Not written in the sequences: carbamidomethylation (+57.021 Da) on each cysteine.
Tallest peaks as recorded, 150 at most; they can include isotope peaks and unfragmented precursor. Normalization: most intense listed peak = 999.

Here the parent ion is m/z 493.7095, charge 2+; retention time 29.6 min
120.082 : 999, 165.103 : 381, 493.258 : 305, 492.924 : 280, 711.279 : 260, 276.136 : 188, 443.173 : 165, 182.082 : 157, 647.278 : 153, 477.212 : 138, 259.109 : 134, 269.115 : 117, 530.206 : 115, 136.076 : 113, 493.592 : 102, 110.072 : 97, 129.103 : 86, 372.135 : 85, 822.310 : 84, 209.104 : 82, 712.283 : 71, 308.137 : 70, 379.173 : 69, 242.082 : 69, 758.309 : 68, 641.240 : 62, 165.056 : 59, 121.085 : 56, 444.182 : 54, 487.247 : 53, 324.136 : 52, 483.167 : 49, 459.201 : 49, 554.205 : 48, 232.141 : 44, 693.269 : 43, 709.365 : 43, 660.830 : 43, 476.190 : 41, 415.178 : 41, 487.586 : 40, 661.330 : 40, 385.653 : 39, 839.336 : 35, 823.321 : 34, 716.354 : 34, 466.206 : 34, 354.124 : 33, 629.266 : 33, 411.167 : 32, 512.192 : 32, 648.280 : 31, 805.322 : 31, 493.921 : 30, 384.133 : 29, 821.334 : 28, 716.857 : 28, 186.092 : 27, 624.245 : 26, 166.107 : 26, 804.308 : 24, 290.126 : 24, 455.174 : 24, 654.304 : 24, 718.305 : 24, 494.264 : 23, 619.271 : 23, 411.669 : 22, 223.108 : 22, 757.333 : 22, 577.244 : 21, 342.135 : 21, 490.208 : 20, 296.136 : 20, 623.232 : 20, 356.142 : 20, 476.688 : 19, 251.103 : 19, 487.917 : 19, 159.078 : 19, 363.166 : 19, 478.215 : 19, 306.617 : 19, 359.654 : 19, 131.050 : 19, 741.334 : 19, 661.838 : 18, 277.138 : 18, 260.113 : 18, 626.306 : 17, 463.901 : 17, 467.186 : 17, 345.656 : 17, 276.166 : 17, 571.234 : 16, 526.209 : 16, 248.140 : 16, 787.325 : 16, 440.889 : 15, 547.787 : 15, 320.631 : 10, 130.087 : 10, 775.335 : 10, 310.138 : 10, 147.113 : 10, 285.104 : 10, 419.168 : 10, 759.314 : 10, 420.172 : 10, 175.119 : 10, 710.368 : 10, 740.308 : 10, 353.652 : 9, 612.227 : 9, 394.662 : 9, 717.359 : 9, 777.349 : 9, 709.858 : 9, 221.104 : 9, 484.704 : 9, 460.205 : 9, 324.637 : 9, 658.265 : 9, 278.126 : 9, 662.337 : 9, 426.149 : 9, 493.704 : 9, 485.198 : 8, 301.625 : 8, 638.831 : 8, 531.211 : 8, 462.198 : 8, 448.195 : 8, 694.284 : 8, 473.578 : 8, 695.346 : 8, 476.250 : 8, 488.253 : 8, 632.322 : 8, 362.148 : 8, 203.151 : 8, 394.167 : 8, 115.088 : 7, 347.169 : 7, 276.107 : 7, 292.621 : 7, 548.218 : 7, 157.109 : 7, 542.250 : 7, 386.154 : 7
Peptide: FQSM(+15.99)HASY (0.99)
Modifications: oxidation on M4
Molecular formula: C43H59N11O14S
Monoisotopic mass: 985.3964 Da
Explained intensity: 53%
Order not fixed by the main ion series: none
What each peak is: 182.082 -> y1, 269.115 -> y2, 477.212 -> y4, 624.245 -> y5, 711.279 -> y6, 356.142 -> y6(2+), 839.336 -> y7, 276.136 -> b2, 363.166 -> b3, 324.136 -> b5(2+), 718.305 -> b6, 359.654 -> b6(2+), 805.322 -> b7, 251.103 -> y2-18, 459.201 -> y4-18, 647.278 -> y6-64, 693.269 -> y6-18, 775.335 -> y7-64, 821.334 -> y7-18, 822.310 -> y7-17, 411.167 -> y7-18(2+), 259.109 -> b2-17, 654.304 -> b6-64, 741.334 -> b7-64, 787.325 -> b7-18, 394.167 -> b7-18(2+), 394.662 -> b7-17(2+), 248.140 -> a2, 484.704 -> precursor-18(2+), 485.198 -> precursor-17(2+), 493.704 -> precursor(2+), 159.078 -> internal AS, 209.104 -> internal HA, 278.126 -> internal HAS-18, 285.104 -> internal M(+15.99)H, 296.136 -> internal HAS, 354.124 -> internal SM(+15.99)H-18, 372.135 -> internal SM(+15.99)H, 443.173 -> internal SM(+15.99)HA, 110.072 -> immonium H, 120.082 -> immonium F, 136.076 -> immonium Y, 121.085 -> immonium F iso1, 260.113 -> b2-17 iso1, 277.138 -> b2 iso1, 324.637 -> b5(2+) iso1, 411.669 -> y7-18(2+) iso1, 460.205 -> y4-18 iso1, 478.215 -> y4 iso1, 648.280 -> y6-64 iso1, 712.283 -> y6 iso1, 823.321 -> y7-17 iso1

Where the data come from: The material is from Homo sapiens. Tandem mass spectra were obtained by HCD.